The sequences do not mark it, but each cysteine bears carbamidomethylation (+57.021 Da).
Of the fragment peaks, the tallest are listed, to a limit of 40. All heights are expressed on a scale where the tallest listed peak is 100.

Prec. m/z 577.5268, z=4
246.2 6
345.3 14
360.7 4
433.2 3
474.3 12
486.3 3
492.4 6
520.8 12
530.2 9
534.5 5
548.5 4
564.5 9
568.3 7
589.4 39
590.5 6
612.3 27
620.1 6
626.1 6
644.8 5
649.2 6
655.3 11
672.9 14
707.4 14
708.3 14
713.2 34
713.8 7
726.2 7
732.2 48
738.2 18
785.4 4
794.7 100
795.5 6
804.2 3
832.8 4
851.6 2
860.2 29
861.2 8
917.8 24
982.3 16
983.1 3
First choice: LGFDWNYKHPSEIMDEVAR (99%)
PTMs: none; Elemental formula: C104H151N27O31S; Theoretical neutral mass: 2306.0790 Da; Matched intensity: 73%; Bonds covered: 9 of 18; Source protein: Putative formate dehydrogenase SAV2309 (SAV2309, Q931G2); Protein positions: 739-757; Organism: Staphylococcus aureus; Precursor neutral mass: 2306.078 Da
Peak assignments:
246.2 6 y(2)
345.3 14 y(3)
360.7 4 y(6)^2
433.2 3 b(4)
474.3 12 y(4)
486.3 3 n/a
492.4 6 n/a
520.8 12 n/a
530.2 9 b(13)^3
534.5 5 n/a
548.5 4 n/a
564.5 9 n/a
568.3 7 n/a
589.4 39 y(5)
590.5 6 y(5) M+1
612.3 27 b(15)^3
620.1 6 n/a
626.1 6 n/a
644.8 5 n/a
649.2 6 n/a
655.3 11 b(16)^3
672.9 14 n/a
707.4 14 n/a
708.3 14 n/a
713.2 34 y(17)^3
713.8 7 n/a
726.2 7 n/a
732.2 48 y(18)^3
738.2 18 b(12)^2
785.4 4 b(13)-H2O^2
794.7 100 b(13)^2
795.5 6 n/a
804.2 3 n/a
832.8 4 n/a
851.6 2 n/a
860.2 29 b(14)^2
861.2 8 n/a
917.8 24 b(15)^2
982.3 16 b(16)^2
983.1 3 n/a

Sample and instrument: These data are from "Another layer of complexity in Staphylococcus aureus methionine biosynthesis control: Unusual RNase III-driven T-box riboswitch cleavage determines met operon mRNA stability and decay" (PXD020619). The sample under study is from Staphylococcus aureus subsp. aureus str. Newman. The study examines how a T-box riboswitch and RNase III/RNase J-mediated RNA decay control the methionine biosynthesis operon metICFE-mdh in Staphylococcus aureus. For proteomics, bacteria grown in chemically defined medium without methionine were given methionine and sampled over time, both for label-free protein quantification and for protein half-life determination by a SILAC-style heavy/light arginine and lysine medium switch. Recorded for this sample: strain: Newman; material: cells; medium: chemically defined medium without methionine; treatment: methionine addition after methionine deprivation; dose: 10 mM methionine. The proteins had been digested by trypsin. Fragments were measured at unit resolution, so match them within 0.5 m/z.